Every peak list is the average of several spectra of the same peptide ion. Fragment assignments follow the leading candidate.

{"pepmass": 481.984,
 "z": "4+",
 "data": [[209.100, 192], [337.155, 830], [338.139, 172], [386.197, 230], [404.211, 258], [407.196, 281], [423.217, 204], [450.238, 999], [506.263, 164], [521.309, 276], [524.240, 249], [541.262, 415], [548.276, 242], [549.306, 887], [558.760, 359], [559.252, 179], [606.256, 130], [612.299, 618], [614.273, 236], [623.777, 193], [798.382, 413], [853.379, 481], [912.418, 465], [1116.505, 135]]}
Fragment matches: 404.211 [y3 +EQK], 541.262 [y4 +H], 612.299 [y5 +A], 798.382 [y6 +W], 912.418 [y7 +N], 1116.505 [y9 +GF], 558.760 [y9^2+], 209.100 [b2 +AH], 337.155 [b3 +Q], 450.238 [b4 +L], 549.306 [b5 +V], 386.197 [y3-H2O], 524.240 [y4-NH3], 614.273 [y10-H2O^2+], 521.309 [a5], 338.139 [int(AHE)], 559.252 [y9^2+ isotope]
Candidate: AHQLVMEGFNWAHEQK
P(correct): 99%
Modifications: none
Monoisotopic mass: 1923.9050 Da
Bond coverage: 10 of 15
Residues the ladder does not order: A1-H2, M6-E7, G8-F9, E14-K16

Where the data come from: Taxonomy: Zea mays. The fragments were produced by CID.